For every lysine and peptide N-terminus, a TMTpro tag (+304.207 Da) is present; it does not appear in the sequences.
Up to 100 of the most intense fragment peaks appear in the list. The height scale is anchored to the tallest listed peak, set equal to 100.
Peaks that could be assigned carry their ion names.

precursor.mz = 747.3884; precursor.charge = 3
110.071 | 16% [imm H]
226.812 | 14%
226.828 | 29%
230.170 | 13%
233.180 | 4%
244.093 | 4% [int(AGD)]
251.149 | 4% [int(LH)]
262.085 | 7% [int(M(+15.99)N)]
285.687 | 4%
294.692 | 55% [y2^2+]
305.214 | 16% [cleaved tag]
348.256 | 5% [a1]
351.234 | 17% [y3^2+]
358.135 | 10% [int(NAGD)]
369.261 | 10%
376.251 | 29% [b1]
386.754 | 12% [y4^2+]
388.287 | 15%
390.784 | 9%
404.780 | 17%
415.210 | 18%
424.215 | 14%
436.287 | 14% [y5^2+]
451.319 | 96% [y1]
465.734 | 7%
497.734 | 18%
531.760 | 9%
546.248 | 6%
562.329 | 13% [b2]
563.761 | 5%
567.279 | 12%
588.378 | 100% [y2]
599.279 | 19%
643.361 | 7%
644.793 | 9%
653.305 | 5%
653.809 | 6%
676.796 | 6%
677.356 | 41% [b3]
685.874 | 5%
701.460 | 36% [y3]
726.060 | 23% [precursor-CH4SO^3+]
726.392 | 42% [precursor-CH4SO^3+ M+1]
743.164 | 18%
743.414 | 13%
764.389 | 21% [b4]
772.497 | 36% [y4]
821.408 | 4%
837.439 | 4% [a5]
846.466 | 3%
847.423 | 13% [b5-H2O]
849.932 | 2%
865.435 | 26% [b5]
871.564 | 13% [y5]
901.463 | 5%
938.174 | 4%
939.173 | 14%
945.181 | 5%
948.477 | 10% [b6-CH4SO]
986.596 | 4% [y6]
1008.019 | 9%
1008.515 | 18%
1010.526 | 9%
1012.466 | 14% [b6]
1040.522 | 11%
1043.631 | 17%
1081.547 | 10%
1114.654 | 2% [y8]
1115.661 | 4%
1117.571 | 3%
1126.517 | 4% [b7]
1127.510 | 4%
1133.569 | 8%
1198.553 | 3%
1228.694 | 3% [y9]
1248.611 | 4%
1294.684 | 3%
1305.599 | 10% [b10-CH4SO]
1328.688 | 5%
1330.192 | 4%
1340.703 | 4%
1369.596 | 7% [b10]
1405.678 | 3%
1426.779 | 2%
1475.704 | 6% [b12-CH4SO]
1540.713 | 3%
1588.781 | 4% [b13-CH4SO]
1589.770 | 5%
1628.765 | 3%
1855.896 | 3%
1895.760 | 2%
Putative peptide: AWDSTM(+15.99)NAGDVALHK, 0.99
Formula: C85[13C]14H156N22[15N]4O30S
Mass error: -5.3 ppm
Matched intensity: 61%
Bonds covered: 13 of 14
Protein match: Uncharacterized protein (Bd2212, Q6ML11)
Residues: 245-259
Taxon: Bdellovibrio bacteriovorus
Measured neutral mass: 2239.143 Da

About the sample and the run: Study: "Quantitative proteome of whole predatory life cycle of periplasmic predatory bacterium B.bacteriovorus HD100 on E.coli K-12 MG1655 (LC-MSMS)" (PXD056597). Sample source (organism): Bdellovibrio bacteriovorus HD100. The sample: strain: HD100 and K-12 MG1655; material: cell pellet; genotype: wild type; medium: Ca/HEPES buffer. Proteins were subjected to digestion with trypsin. Acquisition was done on Orbitrap Fusion Lumos.